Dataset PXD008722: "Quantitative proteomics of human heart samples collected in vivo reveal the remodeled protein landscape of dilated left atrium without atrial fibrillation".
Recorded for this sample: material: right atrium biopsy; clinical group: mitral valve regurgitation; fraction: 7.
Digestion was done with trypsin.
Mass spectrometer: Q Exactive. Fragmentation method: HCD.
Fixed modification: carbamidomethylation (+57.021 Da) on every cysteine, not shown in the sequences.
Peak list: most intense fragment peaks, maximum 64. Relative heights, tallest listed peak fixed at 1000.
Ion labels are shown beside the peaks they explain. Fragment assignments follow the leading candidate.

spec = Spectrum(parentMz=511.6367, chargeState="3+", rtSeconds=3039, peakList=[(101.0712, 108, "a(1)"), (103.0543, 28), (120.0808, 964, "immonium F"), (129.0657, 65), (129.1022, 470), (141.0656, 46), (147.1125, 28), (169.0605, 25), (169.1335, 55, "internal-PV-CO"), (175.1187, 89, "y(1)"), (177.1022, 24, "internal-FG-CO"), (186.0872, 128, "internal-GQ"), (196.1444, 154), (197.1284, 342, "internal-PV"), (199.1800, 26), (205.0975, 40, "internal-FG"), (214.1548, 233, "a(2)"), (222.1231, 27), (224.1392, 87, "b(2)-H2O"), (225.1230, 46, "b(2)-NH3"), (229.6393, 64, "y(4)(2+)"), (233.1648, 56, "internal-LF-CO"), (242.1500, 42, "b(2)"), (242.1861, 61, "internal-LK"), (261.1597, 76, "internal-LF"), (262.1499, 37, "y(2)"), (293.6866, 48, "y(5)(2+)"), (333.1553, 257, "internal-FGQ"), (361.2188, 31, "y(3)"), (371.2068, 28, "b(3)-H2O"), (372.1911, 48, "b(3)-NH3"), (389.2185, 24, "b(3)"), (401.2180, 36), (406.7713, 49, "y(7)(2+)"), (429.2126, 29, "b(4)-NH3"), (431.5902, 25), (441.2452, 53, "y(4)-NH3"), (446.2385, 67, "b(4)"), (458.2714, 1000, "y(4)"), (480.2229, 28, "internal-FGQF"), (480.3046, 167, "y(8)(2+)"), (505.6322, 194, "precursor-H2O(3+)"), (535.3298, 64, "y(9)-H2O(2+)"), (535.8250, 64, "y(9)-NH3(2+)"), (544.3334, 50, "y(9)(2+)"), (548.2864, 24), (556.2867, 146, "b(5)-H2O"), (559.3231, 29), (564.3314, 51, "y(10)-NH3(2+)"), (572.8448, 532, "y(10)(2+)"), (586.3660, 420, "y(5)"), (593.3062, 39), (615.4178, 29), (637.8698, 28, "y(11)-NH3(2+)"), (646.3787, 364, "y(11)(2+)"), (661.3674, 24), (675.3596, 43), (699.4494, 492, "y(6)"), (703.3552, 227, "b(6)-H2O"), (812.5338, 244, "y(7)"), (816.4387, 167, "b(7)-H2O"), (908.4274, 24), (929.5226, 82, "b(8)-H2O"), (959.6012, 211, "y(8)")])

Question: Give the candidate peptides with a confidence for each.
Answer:
1. QLFGQFLLKPVSR (very high, 99%)

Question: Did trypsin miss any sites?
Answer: No, none.

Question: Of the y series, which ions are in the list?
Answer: y1, y2, y3, y4, y5, y6, y7, y8, y9, y10 and y11.

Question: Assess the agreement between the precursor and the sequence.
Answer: +0.5 ppm, based on a calculated m/z of 511.6364.

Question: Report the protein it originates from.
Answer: Junctional cadherin 5-associated protein (JCAD, Q9P266), residues 814 to 826.